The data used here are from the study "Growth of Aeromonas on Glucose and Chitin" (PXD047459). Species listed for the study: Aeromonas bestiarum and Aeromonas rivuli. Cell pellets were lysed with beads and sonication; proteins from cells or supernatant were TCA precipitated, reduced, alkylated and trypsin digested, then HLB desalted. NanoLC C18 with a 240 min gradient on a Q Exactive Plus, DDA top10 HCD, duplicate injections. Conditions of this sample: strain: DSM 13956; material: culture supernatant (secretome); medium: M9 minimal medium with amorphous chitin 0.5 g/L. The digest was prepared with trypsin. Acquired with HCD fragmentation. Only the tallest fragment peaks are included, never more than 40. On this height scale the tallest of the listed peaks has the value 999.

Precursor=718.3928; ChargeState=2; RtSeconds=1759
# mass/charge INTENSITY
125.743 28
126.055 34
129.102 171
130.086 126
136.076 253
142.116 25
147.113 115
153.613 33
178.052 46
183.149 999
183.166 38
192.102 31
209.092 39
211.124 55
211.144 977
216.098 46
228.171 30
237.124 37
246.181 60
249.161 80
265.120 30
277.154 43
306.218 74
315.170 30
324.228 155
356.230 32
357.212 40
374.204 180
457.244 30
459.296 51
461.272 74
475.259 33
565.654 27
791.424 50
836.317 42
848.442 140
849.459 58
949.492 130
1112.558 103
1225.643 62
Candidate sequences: {"LPIYTGGATTSQVK": 0.70, "LPLYTGGATTSQVK": 0.25}
Peak labels (best match): 129.102: y1-H2O; 130.086: y1-NH3; 136.076: Imm-Y; 147.113: y1; 183.149: a2; 211.144: b2; 216.098: SQ internal; 228.171: y2-H2O; 237.124: YT-CO internal; 246.181: y2; 249.161: IY-CO internal; 265.120: YT internal; 277.154: IY internal; 306.218: b3-H2O; 324.228: b3; 356.230: y3-H2O; 357.212: y3-NH3; 461.272: y4; 791.424: y8; 848.442: y9; 949.492: y10; 1112.558: y11; 1225.643: y12